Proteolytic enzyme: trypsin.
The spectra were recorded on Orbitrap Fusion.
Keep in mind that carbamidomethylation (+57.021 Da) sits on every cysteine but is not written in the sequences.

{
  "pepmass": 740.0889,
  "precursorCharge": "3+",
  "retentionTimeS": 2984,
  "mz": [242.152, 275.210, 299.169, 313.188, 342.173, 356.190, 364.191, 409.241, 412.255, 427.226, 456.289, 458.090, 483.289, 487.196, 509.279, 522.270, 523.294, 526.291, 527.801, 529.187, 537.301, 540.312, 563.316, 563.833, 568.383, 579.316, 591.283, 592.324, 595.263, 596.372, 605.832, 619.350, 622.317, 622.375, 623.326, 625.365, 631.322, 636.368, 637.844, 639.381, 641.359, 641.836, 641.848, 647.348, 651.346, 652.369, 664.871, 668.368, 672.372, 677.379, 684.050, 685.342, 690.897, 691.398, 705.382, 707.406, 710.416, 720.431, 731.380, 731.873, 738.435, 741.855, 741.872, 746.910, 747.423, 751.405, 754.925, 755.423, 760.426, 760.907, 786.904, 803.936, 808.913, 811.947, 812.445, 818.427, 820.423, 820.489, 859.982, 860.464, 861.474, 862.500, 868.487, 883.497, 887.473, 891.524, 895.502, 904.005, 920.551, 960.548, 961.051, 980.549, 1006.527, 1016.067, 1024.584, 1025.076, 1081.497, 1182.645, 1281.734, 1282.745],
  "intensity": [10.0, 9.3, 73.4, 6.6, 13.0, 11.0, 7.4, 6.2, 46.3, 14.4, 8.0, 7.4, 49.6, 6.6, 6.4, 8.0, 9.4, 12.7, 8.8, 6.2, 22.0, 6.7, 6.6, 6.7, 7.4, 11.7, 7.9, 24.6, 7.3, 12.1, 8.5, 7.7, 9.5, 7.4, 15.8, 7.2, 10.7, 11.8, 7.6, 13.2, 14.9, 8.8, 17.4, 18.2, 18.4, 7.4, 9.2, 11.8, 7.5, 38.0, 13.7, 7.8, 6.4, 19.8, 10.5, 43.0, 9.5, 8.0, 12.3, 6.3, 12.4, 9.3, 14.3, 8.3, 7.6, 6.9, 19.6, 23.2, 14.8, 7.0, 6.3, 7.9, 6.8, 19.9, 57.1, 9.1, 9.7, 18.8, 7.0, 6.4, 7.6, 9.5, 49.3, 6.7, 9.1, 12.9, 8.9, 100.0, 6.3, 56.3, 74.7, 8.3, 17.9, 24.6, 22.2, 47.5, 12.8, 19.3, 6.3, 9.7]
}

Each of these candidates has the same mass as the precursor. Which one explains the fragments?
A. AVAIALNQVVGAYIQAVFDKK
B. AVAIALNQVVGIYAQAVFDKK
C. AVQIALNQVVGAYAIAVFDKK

Result: C, AVQIALNQVVGAYAIAVFDKK. Compare the matched b and y ions: 7 for A, 7 for B and 22 for C.

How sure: very high
Ions assigned: 275.21 -> y2, 299.17 -> b3, 313.19 -> internal QIA, 342.17 -> internal NQV, 356.19 -> internal LNQ, 412.26 -> b4, 427.23 -> internal ALNQ, 483.29 -> b5, 527.80 -> y9²⁺, 537.30 -> y4, 563.32 -> y10²⁺, 568.38 -> a6, 596.37 -> b6, 619.35 -> y5-NH3, 636.37 -> y5, 641.36 -> y12²⁺, 690.90 -> y13²⁺, 707.41 -> y6, 710.42 -> b7, 754.93 -> y14²⁺, 755.42 -> y14²⁺ isotope, 811.95 -> y15²⁺, 820.49 -> y7, 859.98 -> y16-NH3²⁺, 868.49 -> y16²⁺, 891.52 -> y8, 895.50 -> y17-NH3²⁺, 904.01 -> y17²⁺, 960.55 -> y18²⁺, 961.05 -> y18²⁺ isotope, 1016.07 -> y19-NH3²⁺, 1024.58 -> y19²⁺, 1182.65 -> y11